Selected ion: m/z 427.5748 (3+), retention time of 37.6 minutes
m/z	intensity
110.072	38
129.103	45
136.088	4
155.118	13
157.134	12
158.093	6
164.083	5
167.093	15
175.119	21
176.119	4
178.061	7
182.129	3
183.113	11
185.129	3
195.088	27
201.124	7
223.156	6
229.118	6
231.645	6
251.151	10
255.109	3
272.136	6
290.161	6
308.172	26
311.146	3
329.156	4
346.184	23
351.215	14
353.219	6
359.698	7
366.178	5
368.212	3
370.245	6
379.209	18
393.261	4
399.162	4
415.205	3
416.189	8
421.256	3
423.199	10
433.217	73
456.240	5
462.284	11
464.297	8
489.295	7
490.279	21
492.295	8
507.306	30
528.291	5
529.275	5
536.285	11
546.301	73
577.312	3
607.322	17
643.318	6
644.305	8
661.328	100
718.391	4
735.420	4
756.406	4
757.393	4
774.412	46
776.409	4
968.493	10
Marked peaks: [(175.119, "y1"), (346.184, "y3"), (433.217, "y4"), (546.301, "y5"), (661.328, "y6"), (774.412, "y7"), (456.240, "y8++"), (968.493, "y9"), (370.245, "b4"), (507.306, "b5"), (735.420, "b7"), (368.212, "b7++"), (158.093, "y1-NH3"), (272.136, "y2-NH3"), (329.156, "y3-NH3"), (415.205, "y4-H2O"), (416.189, "y4-NH3"), (528.291, "y5-H2O"), (529.275, "y5-NH3"), (643.318, "y6-H2O"), (644.305, "y6-NH3"), (756.406, "y7-H2O"), (757.393, "y7-NH3"), (182.129, "b2-H2O"), (183.113, "b2-NH3"), (353.219, "b4-NH3"), (489.295, "b5-H2O"), (490.279, "b5-NH3"), (718.391, "b7-NH3"), (359.698, "b7-NH3++"), (157.134, "internal-AL-CO"), (167.093, "internal-GH-CO"), (185.129, "internal-AL"), (195.088, "internal-GH"), (201.124, "internal-LS"), (223.156, "internal-HL-CO"), (229.118, "internal-LD"), (251.151, "internal-HL"), (308.172, "internal-LGH"), (366.178, "internal-HLD"), (379.209, "internal-ALGH"), (421.256, "internal-LGHL"), (423.199, "internal-GHLD"), (110.072, "immonium H")]
Likeliest peptide: KALGHLDLSGNR
Confidence: 99%
Could also be: none
PTMs: none; Calculated mass: 1279.6997 Da; Mass error: +2.3 ppm; Share of listed intensity explained: 80%; Bonds covered: 8 of 11; Protein's organism: Homo sapiens; Neutral mass: 1279.703 Da; Residues whose order the peaks leave open: K1-L3, G10-N11

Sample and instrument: The sample derives from Homo sapiens. Fragmentation technique: HCD.